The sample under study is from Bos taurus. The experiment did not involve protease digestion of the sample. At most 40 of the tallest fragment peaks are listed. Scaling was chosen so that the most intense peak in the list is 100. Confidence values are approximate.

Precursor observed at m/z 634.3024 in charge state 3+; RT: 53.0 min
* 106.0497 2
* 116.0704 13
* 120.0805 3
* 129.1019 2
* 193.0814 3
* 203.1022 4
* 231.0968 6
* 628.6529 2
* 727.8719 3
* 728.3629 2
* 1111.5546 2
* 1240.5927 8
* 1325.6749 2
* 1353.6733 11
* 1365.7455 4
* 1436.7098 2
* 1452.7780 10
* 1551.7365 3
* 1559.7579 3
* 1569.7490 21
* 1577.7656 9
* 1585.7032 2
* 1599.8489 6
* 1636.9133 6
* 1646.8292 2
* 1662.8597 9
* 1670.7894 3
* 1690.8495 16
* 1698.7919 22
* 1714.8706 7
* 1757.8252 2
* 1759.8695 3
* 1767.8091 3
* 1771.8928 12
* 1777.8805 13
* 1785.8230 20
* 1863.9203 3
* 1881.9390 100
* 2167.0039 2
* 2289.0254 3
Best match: GKGDSSIRYFEITDESP, probability 90%
Chemical formula: C82H125N21O31
Calculated monoisotopic mass: 1899.8850 Da
Precursor error: +0.2 ppm
Explained intensity: 35%
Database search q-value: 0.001
Measured neutral mass: 1899.885 Da
Order taken from the database: G1-F10
Peaks accounted for:
* 106.0497 2 ?
* 116.0704 13 y1
* 120.0805 3 immonium F
* 129.1019 2 ?
* 193.0814 3 ?
* 203.1022 4 y2
* 231.0968 6 ?
* 628.6529 2 ?
* 727.8719 3 b13^2
* 728.3629 2 ?
* 1111.5546 2 b10
* 1240.5927 8 b11
* 1325.6749 2 a12
* 1353.6733 11 b12
* 1365.7455 4 ?
* 1436.7098 2 b13-18
* 1452.7780 10 ?
* 1551.7365 3 b14-18
* 1559.7579 3 ?
* 1569.7490 21 b14
* 1577.7656 9 ?
* 1585.7032 2 ?
* 1599.8489 6 ?
* 1636.9133 6 ?
* 1646.8292 2 ?
* 1662.8597 9 ?
* 1670.7894 3 a15
* 1690.8495 16 ?
* 1698.7919 22 b15
* 1714.8706 7 ?
* 1757.8252 2 a16
* 1759.8695 3 ?
* 1767.8091 3 b16-18
* 1771.8928 12 ?
* 1777.8805 13 ?
* 1785.8230 20 b16
* 1863.9203 3 ?
* 1881.9390 100 ?
* 2167.0039 2 ?
* 2289.0254 3 ?